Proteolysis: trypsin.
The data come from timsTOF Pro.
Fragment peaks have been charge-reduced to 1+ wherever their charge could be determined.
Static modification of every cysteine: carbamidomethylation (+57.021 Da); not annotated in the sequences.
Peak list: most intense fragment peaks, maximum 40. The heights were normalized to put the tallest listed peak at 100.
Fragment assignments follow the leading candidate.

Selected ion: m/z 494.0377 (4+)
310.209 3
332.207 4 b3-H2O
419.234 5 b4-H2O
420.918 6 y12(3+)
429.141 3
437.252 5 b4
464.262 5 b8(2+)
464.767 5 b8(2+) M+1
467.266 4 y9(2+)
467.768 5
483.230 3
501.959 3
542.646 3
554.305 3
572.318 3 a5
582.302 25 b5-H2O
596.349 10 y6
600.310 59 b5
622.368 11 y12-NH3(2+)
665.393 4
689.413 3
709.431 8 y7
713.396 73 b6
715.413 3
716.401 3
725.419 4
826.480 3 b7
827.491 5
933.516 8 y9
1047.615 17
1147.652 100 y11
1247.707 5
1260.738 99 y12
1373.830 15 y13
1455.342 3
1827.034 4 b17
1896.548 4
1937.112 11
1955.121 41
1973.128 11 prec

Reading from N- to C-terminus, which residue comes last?
Lysine, K.

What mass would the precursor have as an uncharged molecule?
1972.122 Da [(m/z − 1.00728) × 4].

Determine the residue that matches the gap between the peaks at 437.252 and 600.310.
Difference 163.058, in line with tyrosine (Y) (residue mass 163.063).

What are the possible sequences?
HIVSYLLTLSHLAAVAHK - secure

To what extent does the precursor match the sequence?
m/z calculated: 494.0387. Resulting error: -2.1 ppm.